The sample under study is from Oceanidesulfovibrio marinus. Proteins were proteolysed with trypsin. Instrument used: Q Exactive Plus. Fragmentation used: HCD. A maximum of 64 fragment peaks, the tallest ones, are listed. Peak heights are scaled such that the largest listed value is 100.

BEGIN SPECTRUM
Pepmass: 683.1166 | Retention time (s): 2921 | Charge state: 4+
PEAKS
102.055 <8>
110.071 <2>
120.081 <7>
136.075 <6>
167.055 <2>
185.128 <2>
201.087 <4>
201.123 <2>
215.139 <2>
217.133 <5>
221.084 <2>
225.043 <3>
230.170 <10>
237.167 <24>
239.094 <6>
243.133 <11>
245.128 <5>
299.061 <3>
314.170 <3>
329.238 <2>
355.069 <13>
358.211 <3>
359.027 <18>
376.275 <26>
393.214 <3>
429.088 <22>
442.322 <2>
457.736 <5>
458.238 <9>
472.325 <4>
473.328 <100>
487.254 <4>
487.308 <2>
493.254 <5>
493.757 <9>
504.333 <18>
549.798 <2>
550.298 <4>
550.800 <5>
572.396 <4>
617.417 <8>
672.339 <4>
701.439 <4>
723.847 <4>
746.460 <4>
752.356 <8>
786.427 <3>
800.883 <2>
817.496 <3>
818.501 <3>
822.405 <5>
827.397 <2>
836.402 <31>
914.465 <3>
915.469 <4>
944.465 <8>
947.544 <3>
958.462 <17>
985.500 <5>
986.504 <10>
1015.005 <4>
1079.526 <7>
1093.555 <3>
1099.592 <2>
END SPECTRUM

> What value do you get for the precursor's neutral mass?
(m/z − 1.00728) × 4 = 2728.437 Da.

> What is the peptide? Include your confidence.
#1 (+229.16)-VINQYMDTHN(+0.98)GPAPFLEVPK(+229.16) (confidence 90%)

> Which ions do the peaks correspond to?
102.055 is immonium E; 110.071 is immonium H; 120.081 is immonium F; 136.075 is immonium Y; 215.139 is internal LE-28; 217.133 is internal PF-28; 230.170 is cleaved tag; 237.167 is y2^2; 243.133 is internal LE; 245.128 is internal PF; 329.238 is b1; 358.211 is internal PFL; 376.275 is y1; 442.322 is b2; 473.328 is y2; 487.254 is internal PFLE; 572.396 is y3; 701.439 is y4; 723.847 is b10^2; 752.356 is b11^2; 800.883 is b12^2; 827.397 is b13-18^2; 836.402 is b13^2; 958.462 is b15^2; 1015.005 is b16^2; 1079.526 is b17^2; 1093.555 is b7

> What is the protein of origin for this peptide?
(Fe-S)-binding protein (DQK91_17340, A0A6P1ZEM3), residues 332 to 351.